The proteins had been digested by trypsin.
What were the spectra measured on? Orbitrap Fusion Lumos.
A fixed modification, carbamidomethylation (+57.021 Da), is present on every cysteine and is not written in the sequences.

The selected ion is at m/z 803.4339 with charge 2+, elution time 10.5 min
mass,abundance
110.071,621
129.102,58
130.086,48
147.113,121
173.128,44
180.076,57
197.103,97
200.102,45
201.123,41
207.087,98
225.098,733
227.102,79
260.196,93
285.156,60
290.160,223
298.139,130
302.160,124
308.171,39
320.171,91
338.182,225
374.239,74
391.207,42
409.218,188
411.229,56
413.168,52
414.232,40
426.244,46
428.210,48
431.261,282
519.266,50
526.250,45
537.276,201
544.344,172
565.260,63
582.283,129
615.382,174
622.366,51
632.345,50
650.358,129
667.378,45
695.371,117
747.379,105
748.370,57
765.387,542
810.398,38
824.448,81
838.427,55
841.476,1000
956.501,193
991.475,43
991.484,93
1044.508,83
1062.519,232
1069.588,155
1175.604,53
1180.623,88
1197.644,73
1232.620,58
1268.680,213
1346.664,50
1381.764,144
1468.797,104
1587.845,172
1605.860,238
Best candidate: HSIAQLDPEALGNIK, confident, 99%
Chemical formula: C70H116N20O23
Theoretical neutral mass: 1604.8522 Da
Matched intensity: 87%
Bond coverage: 13 of 14
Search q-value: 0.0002
Observed mass: 1604.853 Da
Peak assignments:
- 841.476: y8+
- 225.098: b2+
- 110.071: imm(H)
- 765.387: b7+
- 431.261: y4+
- 1605.860: precursor+
- 1062.519: b10+
- 338.182: b3+
- 1268.680: y12+
- 537.276: b5+
- 956.501: y9+
- 409.218: b4+
- 615.382: y6+
- 544.344: y5+
- 1069.588: y10+
- 1381.764: y13+
- 298.139: int(PEA)
- 582.283: int(PEALGN)
- 650.358: b6+
- 147.113: y1+
- 747.379: b7-H2O+
- 1468.797: y14+
- 207.087: b2-H2O+
- 197.103: a2+
- 260.196: y2+
- 991.484: b9+
- 320.171: b3-H2O+
- 1180.623: y11-NH3+
- 1044.508: b10-H2O+
- 824.448: y8-NH3+
- 227.102: int(PE)
- 374.239: y3+
- 1197.644: y11+
- 285.156: int(LGN)
- 129.102: y1-H2O+
- 1232.620: b12+
- 1175.604: b11+
- 413.168: int(DPEA)
- 622.366: a6+
- 519.266: b5-H2O+
- 632.345: b6-H2O+
- 1346.664: b13+
- 428.210: int(AQLD)
- 130.086: y1-NH3+
- 200.102: int(AQ)
- 173.128: int(SI-CO)
- 391.207: b4-H2O+
- 201.123: int(SI)
- 414.232: y4-NH3+